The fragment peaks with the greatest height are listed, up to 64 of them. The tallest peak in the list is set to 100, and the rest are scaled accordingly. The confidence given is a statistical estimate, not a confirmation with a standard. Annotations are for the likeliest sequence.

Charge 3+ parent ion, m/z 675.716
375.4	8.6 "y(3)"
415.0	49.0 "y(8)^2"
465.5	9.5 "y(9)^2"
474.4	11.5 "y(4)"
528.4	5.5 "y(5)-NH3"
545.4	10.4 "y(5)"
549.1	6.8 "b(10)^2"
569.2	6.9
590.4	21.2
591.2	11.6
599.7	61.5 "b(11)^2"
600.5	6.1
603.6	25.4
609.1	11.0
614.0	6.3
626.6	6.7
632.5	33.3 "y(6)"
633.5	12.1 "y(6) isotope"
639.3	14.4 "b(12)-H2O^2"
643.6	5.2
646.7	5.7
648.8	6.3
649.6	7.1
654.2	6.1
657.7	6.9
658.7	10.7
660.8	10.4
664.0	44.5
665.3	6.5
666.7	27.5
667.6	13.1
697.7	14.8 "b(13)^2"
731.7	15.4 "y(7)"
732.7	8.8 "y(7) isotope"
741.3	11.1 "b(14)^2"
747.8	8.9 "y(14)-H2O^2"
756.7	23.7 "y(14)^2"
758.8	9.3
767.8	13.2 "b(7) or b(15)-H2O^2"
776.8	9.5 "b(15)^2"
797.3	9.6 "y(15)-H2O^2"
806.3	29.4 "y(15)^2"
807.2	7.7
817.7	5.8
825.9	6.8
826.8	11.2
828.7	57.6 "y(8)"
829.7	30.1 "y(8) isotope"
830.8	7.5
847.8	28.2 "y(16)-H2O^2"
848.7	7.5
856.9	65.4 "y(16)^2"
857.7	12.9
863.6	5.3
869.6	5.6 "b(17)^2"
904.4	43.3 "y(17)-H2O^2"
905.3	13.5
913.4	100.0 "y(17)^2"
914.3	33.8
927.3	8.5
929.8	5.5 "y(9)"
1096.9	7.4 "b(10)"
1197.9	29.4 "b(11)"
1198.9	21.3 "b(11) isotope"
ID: SLLTVRPEAETPVSAVSIR - 0.99
Modifications: none
Formula: C88H153N25O29
Calculated monoisotopic mass: 2024.1266 Da
Bond coverage: 12 of 18
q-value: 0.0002
Species: Selaginella moellendorffii
Precursor neutral mass: 2024.126 Da
Order not shown by the fragments: S1-L2, R6-E10, I18-R19

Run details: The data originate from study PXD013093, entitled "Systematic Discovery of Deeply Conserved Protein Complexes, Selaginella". Derived from Selaginella moellendorffii. Digested with trypsin. Instrument | Orbitrap Fusion Lumos. MS2 resolution: low (0.5 m/z tolerance).